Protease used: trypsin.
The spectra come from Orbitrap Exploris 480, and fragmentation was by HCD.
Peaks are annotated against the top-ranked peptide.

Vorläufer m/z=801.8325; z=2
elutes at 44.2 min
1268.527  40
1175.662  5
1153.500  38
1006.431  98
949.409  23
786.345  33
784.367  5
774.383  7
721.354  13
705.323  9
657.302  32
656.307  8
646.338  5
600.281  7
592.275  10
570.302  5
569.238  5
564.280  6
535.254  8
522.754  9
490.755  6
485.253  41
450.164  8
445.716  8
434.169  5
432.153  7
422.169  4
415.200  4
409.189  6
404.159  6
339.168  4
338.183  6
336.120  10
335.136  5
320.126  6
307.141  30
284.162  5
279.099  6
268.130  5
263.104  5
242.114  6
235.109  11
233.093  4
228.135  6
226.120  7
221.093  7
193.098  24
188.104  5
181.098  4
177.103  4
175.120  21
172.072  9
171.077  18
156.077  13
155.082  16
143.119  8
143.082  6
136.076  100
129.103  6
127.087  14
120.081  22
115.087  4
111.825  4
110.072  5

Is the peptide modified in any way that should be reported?
Nope.

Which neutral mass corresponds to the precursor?
1601.650 Da; that is (m/z − 1.00728) times 2.

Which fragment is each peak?
120.081: imm F, 136.076: imm Y, 172.072: b3, 175.120: y1, 193.098: int(GY-CO), 221.093: int(GY), 235.109: int(DF-CO), 263.104: int(DF), 279.099: int(YD), 307.141: a4, 320.126: int(DFG), 335.136: b4, 336.120: int(GYD), 338.183: y2, 422.169: a5, 432.153: b5-H2O, 450.164: b5, 485.253: y3, 600.281: y4, 657.302: y5, 786.345: y6, 949.409: y7, 1006.431: y8, 1153.500: y9, 1268.527: y10

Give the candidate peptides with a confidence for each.
#1 GGGYDFGYEGDFYR [99%]

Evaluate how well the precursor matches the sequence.
That is an error of +5.1 ppm, since the calculated m/z is 801.8284.

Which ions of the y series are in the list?
y1, y2, y3, y4, y5, y6, y7, y8, y9 and y10.

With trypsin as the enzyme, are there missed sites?
Missed sites: 0.

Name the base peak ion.
The peak at m/z 136.076 is assigned to imm Y, which represents the immonium ion of tyrosine.